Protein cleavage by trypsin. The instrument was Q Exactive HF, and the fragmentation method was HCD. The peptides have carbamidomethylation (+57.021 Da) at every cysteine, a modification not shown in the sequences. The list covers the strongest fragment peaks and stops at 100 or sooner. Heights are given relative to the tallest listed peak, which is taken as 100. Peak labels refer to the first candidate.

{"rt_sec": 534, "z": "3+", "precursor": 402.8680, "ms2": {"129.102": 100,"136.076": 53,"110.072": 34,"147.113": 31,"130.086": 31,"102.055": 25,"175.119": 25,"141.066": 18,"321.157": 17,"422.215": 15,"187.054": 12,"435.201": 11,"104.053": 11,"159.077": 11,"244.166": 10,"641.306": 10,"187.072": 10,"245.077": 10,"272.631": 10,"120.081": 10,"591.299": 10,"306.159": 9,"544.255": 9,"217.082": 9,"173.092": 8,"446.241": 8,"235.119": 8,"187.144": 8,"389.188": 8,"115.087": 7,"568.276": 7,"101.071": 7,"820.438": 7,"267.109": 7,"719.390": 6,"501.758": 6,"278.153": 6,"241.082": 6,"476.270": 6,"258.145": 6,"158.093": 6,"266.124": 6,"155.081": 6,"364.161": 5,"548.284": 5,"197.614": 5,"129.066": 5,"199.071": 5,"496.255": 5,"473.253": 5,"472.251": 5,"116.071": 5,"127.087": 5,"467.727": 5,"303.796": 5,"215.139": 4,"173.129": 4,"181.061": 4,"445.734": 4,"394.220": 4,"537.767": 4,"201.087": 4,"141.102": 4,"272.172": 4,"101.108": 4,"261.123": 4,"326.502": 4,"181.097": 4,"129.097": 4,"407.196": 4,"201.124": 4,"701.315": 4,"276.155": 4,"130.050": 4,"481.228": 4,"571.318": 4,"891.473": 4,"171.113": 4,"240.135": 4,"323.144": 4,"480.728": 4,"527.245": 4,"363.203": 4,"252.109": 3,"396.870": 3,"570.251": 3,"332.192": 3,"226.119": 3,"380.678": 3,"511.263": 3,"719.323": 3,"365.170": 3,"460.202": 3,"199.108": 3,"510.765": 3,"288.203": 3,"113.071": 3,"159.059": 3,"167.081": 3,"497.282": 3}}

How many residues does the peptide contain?
Peptide length = 11 residues.

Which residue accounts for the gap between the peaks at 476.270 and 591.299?
Observed difference: 115.029. Matching residue: aspartate (D). Residue mass: 115.027.

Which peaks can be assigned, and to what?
{"147.113": "y1", "276.155": "y2", "476.270": "y4", "591.299": "y5", "719.390": "y6", "820.438": "y7", "891.473": "y8", "446.241": "y8^2+", "510.765": "y9^2+", "568.276": "y10^2+", "187.072": "b2", "129.102": "y1-H2O", "130.086": "y1-NH3", "258.145": "y2-H2O", "501.758": "y9-H2O^2+", "159.077": "a2", "101.108": "imm K", "102.055": "imm E", "511.263": "y9^2+ 13C"}

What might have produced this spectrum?
ADEATKDSLEK (very strong)

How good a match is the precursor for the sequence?
That is an error of +3.8 ppm, since the calculated m/z is 402.8665.

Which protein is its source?
Major antigen-like (LOC116302485, A0A6P8ILG1, Actinia tenebrosa), residues 733 to 743.

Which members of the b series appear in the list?
b2.

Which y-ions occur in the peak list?
y1, y2, y4, y5, y6, y7, y8, y9 and y10.